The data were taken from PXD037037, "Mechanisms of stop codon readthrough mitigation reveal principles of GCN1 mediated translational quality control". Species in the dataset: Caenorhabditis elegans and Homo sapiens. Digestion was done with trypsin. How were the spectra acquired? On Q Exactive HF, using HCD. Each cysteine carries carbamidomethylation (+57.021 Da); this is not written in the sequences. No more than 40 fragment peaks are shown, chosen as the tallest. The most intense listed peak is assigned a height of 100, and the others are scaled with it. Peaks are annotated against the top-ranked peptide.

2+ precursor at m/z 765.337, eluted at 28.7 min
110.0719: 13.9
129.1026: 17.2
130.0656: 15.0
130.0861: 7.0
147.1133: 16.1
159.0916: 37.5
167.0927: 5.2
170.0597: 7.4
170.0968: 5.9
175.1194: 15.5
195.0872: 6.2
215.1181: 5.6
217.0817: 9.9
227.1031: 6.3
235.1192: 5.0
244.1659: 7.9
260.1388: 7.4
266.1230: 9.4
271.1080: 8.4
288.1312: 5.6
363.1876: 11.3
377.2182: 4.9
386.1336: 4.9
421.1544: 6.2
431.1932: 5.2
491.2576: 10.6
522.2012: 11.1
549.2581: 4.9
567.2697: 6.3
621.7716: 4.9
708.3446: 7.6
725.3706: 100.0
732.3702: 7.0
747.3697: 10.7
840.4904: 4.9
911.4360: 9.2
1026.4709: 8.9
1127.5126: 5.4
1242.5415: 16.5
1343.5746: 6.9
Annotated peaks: 175.1194 = y1 +R; 377.2182 = y3 +TT; 491.2576 = y4 +N; 725.3706 = y6 +PH; 363.1876 = y6 2+; 911.4360 = y8 +AD; 1026.4709 = y9 +D; 1127.5126 = y10 +T; 1242.5415 = y11 +D; 621.7716 = y11 2+; 1343.5746 = y12 +T; 288.1312 = b2 +WT; 708.3446 = y6-NH3; 260.1388 = a2; 217.0817 = internal TD; 235.1192 = internal PH; 110.0719 = imm(H); 159.0916 = imm(W)
Sequence: WTDTDADPHNTTR (very strong)
Modified residues: none | Bonds covered: 9 of 12 | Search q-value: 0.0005 | Observed mass: 1528.659 Da | Stretches of unproven order: A6-D7, P8-H9